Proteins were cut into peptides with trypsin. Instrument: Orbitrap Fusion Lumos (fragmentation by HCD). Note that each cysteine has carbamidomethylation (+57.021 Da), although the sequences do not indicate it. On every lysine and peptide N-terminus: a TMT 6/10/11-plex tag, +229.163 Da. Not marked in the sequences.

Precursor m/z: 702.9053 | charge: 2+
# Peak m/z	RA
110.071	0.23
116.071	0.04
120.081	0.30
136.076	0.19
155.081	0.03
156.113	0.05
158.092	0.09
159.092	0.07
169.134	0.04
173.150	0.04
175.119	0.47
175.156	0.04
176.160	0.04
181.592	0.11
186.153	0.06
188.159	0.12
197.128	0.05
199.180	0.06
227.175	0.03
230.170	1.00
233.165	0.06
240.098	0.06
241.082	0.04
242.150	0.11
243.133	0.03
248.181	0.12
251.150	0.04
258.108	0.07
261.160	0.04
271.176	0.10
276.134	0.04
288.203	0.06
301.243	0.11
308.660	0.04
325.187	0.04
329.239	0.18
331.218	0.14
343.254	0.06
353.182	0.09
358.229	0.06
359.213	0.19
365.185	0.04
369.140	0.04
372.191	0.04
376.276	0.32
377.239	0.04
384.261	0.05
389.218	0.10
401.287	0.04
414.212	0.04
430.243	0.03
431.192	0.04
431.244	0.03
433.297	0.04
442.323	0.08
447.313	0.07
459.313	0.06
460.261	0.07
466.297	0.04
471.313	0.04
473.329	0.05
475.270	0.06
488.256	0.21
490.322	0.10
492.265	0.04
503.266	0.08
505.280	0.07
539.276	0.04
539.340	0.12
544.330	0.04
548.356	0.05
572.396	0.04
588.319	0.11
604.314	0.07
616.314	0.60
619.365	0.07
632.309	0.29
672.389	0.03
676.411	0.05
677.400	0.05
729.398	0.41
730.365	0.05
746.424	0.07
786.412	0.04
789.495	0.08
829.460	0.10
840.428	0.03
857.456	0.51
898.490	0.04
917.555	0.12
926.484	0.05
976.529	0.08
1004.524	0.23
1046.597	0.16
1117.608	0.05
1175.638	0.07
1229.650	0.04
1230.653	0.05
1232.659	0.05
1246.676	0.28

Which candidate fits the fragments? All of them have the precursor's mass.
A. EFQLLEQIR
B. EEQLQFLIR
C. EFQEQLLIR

Option B, EEQLQFLIR. For the b and y ions, the match counts are 5 for A, 15 for B and 7 for C.

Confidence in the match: high
Matched peaks: y1 at 175.119, y2 at 288.203, y3 at 401.287, y4 at 548.356, y5 at 676.411, y6 at 789.495, y7 at 917.555, y8 at 1046.597, b1 at 359.213, b2 at 488.256, b3 at 616.314, b4 at 729.398, b5 at 857.456, b6 at 1004.524, b7 at 1117.608, y1-17 at 158.092, y2-17 at 271.176, y3-17 at 384.261, b5-17 at 840.428, a1 at 331.218, a2 at 460.261, a3 at 588.319, a5 at 829.460, a6 at 976.529, int(LQF) at 389.218, immonium F at 120.081, cleaved tag at 230.170